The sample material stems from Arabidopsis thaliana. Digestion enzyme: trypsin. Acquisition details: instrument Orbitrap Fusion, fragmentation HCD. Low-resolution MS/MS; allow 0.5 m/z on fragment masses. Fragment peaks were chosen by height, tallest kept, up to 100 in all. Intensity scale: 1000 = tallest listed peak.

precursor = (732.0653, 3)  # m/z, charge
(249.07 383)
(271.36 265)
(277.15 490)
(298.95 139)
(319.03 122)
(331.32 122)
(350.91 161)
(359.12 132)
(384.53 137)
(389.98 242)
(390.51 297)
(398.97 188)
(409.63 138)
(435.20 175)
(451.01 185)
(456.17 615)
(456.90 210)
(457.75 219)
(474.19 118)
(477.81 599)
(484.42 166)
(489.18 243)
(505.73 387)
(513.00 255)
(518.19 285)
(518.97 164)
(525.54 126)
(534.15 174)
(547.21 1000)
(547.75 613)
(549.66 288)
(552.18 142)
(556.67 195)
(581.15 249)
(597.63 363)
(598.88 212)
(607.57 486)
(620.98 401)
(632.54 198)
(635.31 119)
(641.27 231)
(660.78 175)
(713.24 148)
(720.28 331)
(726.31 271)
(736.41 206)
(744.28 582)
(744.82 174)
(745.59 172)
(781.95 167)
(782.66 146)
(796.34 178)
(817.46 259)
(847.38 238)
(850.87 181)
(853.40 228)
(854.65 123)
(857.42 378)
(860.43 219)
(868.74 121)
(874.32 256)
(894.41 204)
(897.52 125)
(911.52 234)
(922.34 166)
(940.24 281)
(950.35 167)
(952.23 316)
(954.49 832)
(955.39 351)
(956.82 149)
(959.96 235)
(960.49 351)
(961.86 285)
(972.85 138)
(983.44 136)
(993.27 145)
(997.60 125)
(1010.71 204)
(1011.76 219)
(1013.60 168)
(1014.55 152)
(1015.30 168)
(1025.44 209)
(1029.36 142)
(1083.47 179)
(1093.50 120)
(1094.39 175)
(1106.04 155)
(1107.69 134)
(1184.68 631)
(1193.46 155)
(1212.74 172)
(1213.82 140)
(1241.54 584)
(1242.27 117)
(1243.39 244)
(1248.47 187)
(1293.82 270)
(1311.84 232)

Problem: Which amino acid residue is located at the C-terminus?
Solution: It is arginine (R).

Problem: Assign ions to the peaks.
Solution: 518.19 y4; 744.28 y6; 857.42 y7; 954.49 y8; 477.81 y8^2; 1083.47 y9; 1184.68 y10; 277.15 b2; 796.34 b6; 911.52 b7; 456.17 b7^2; 505.73 b8^2; 620.98 b10^2; 782.66 b13^2; 641.27 b5-H2O; 547.21 b9-H2O^2; 249.07 a2; 955.39 y8 13C

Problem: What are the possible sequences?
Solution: FELIRHDVTEPLLIEVDR
Certainty: almost certain, 99%

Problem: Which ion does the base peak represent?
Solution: Ion b9-H2O^2 is the peak at m/z 547.21: the first 9 residues (FELIRHDVT), charge 2+ after loss of water.